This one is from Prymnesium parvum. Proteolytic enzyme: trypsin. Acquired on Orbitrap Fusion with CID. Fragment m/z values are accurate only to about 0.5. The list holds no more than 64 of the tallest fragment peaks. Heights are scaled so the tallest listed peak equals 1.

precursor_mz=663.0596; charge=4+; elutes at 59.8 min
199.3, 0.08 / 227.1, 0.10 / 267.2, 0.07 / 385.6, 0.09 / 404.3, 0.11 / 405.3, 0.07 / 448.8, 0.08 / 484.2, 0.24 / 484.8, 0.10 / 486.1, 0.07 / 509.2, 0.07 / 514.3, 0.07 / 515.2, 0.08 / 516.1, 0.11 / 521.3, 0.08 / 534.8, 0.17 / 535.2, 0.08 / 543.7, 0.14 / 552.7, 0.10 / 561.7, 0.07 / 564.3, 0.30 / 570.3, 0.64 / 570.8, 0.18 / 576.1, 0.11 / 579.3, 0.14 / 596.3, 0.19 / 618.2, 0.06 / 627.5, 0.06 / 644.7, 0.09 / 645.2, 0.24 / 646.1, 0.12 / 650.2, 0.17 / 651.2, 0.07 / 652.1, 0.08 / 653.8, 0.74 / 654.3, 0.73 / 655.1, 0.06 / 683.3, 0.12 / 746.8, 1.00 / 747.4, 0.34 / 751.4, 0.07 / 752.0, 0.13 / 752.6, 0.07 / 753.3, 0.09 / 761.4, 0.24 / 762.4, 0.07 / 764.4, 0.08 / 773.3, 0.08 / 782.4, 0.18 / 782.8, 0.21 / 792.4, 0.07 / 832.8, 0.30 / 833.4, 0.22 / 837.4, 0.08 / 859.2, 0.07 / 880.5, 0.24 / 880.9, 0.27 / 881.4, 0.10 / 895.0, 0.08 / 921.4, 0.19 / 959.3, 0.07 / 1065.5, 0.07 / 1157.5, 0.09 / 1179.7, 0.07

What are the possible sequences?
QTTPSPASGSATAWDSSPSAEALHHR
Match confidence: 99%
Alternative assignments: none

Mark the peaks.
ion	m/z
y(13)^2	746.8
y(12)^2	653.8
b(13)-18^2	570.3
y(15)^2	832.8
y(7)	833.4
y(14)^2	782.8
y(11)^2	596.3
b(13)^2 or y(16)^3	579.3
b(7)	683.3
y(10)^2	552.7
b(8)-17	753.3
b(13)	1157.5
b(16)-18^2	764.4
b(5)	515.2
y(9)^2	509.2
y(18)^3	627.5

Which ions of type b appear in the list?
b5, b7 and b13.

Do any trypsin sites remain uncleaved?
It has none.

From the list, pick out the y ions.
y7, y9, y10, y11, y12, y13, y14, y15 and y18.

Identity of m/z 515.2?
The ion at m/z 515.2 is b(5), corresponding to the first 5 residues (QTTPS), charge 1+.